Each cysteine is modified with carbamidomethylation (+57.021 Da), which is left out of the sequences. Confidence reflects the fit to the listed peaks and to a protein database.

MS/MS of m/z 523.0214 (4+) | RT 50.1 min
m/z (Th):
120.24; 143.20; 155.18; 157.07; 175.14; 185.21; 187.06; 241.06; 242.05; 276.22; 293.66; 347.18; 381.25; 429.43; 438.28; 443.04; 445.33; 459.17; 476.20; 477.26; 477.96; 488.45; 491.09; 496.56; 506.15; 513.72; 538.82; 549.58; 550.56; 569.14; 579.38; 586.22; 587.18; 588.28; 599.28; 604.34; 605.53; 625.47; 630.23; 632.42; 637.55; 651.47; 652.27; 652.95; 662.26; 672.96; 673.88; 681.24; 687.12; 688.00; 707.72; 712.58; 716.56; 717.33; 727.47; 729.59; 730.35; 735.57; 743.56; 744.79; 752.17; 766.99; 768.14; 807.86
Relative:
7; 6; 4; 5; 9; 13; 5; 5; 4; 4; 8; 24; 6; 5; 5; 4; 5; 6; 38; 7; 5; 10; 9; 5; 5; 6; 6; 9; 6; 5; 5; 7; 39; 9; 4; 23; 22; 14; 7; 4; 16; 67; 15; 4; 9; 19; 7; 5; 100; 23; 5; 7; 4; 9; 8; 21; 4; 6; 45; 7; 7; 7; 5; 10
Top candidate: NIREPVRFCEALQEATR
Reliability: very high
Modified residues: only the fixed ones; Elemental formula: C88H145N29O28S; Protein match: Putative fatty acid synthase multidomain protein (RkpA-like wcbR-like) (TK0001_4078, A0A2N9ATX9); Location: 793-809; Stretches of unproven order: N1-C9
Ions assigned:
157.07 → y1-H2O+
175.14 → y1+
276.22 → y2+
347.18 → y3+
476.20 → y4+
477.26 → y4+ isotope
587.18 → b9++
604.34 → y5+
651.47 → b10++
687.12 → b11++
717.33 → y6+
743.56 → b12++
807.86 → b13++

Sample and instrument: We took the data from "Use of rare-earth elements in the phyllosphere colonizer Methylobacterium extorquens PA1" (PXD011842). Sample: Methylorubrum extorquens PA1. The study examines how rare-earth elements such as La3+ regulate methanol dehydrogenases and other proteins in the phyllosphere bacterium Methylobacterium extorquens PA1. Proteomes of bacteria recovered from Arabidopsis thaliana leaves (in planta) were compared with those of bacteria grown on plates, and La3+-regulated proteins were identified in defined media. Proteins were proteolysed with trypsin. Which instrument and fragmentation? Orbitrap Fusion and HCD. Fragment tolerance: 0.5 m/z.